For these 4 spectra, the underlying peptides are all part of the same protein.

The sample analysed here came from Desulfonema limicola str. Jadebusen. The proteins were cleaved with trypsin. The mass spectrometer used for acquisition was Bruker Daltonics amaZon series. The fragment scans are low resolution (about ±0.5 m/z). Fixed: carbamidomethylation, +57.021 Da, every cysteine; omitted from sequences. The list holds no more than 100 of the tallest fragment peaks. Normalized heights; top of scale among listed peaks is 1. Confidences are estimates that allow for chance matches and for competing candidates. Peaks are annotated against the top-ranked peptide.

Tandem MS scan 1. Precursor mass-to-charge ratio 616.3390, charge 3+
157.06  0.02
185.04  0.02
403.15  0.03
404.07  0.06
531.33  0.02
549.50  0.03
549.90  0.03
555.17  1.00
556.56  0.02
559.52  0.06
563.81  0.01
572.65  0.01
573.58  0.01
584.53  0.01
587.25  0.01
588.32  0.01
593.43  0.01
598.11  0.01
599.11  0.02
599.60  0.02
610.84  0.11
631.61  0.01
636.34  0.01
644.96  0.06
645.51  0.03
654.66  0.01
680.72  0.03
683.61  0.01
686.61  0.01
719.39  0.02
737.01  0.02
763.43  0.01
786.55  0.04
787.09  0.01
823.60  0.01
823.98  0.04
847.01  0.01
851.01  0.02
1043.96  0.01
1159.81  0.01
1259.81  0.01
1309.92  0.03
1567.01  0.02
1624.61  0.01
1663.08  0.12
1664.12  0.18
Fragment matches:
* 185.04 = b2
* 555.17 = y14^3
* 559.52 = y5
* 644.96 = b11^2
* 680.72 = b12^2
* 1663.08 = y14
Proposed sequence: ALPEEYTKENLALVEK
Confidence: 0.99

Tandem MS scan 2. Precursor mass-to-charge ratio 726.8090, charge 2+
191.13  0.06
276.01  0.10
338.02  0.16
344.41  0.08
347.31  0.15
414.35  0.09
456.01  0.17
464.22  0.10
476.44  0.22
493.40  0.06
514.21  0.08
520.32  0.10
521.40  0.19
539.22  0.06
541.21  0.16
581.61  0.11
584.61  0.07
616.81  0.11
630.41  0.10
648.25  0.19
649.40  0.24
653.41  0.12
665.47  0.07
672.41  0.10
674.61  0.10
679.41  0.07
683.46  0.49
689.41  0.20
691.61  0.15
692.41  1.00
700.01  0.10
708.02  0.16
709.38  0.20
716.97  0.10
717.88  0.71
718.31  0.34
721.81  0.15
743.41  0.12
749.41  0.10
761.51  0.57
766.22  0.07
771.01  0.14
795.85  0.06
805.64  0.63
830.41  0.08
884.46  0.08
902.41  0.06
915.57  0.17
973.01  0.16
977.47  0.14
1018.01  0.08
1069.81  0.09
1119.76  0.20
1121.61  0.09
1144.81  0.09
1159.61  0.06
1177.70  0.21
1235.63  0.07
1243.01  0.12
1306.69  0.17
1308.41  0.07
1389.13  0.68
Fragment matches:
* 191.13 = a2
* 347.31 = y3
* 476.44 = y4
* 520.32 = b4
* 630.41 = b5-18
* 648.25 = b5
* 653.41 = y11^2
* 692.41 = y6
* 717.88 = parent-18^2
* 743.41 = b6-18
* 761.51 = b6
* 805.64 = y7
* 830.41 = b7-18
* 915.57 = y8-18
* 977.47 = b8
* 1119.76 = y9
* 1159.61 = b10-18
* 1177.70 = b10
* 1306.69 = b11
Proposed sequence: M(ox)ADWQISEEAEK
Confidence: 0.95

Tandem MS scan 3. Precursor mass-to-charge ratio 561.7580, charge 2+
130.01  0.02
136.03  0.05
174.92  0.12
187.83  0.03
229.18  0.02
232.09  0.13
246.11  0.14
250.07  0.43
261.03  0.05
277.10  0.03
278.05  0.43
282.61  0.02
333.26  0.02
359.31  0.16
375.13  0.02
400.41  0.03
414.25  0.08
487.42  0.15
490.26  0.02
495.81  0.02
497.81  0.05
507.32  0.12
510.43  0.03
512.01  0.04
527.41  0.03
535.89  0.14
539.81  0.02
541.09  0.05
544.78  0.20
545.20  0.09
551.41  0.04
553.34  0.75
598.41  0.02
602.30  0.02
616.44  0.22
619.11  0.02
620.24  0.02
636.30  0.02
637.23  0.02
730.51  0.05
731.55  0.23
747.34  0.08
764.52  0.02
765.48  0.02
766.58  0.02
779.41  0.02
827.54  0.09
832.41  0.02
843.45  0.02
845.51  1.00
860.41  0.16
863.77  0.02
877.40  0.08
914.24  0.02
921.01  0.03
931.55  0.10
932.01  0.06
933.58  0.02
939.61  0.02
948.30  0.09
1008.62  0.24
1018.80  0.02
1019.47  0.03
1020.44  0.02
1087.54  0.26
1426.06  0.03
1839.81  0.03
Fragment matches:
* 136.03 = immonium Y
* 174.92 = y1
* 229.18 = y2-17
* 246.11 = y2
* 250.07 = a2
* 261.03 = b2-17
* 278.05 = b2
* 359.31 = y3
* 375.13 = b3-17
* 414.25 = y7-18^2
* 487.42 = y4
* 490.26 = b4-17
* 507.32 = b4
* 598.41 = y5-18
* 616.44 = y5
* 636.30 = b5
* 731.55 = y6
* 747.34 = b6-17
* 764.52 = b6
* 827.54 = y7-18
* 845.51 = y7
* 860.41 = b7-17
* 877.40 = b7
* 931.55 = b8-17
* 948.30 = b8
* 1008.62 = y8
Proposed sequence: NYNDEQLAR
Confidence: 0.99

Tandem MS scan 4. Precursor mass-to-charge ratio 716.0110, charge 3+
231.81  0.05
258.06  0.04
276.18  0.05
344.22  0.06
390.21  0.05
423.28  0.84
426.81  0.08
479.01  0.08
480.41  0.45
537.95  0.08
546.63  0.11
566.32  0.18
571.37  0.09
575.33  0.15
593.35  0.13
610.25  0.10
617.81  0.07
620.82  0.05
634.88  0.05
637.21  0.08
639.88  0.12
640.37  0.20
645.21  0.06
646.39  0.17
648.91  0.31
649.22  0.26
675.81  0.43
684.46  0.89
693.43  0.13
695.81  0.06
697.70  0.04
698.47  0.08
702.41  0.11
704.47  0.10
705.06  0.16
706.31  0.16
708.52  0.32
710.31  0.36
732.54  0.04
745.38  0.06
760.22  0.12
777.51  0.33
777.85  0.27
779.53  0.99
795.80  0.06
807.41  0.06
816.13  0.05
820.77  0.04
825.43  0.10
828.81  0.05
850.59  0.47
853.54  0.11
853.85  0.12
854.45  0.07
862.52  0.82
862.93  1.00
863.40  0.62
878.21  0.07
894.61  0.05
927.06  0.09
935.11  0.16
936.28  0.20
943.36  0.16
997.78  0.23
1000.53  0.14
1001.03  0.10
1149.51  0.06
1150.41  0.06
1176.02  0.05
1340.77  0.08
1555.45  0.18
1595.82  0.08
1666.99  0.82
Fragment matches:
* 276.18 = y2
* 423.28 = y3
* 480.41 = y4
* 537.95 = b9-18^2
* 566.32 = b10-18^2
* 571.37 = y11^2
* 575.33 = b10^2 or y5-18
* 593.35 = y5
* 639.88 = b11-18^2
* 648.91 = b11^2
* 684.46 = b12^2
* 708.52 = y6
* 710.31 = parent-18^3
* 777.51 = b14^2
* 779.53 = y7
* 850.59 = y8
* 853.85 = b16-18^2
* 862.52 = b16^2
* 927.06 = b17-18^2
* 936.28 = b17^2
* 943.36 = y17^2
* 997.78 = y9
* 1000.53 = b18^2
* 1149.51 = b10
* 1666.99 = b15
Proposed sequence: LFDYHVTESGFAADIGFEK
Confidence: 0.99

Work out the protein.
Formate--tetrahydrofolate ligase (fhs, A0A975GHH4).

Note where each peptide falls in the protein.
MADWQISEEAEK (8-19), NYNDEQLAR (161-169), LFDYHVTESGFAADIGFEK (313-331), ALPEEYTKENLALVEK (370-385).

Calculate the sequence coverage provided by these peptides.
56 out of 587 residues (10%).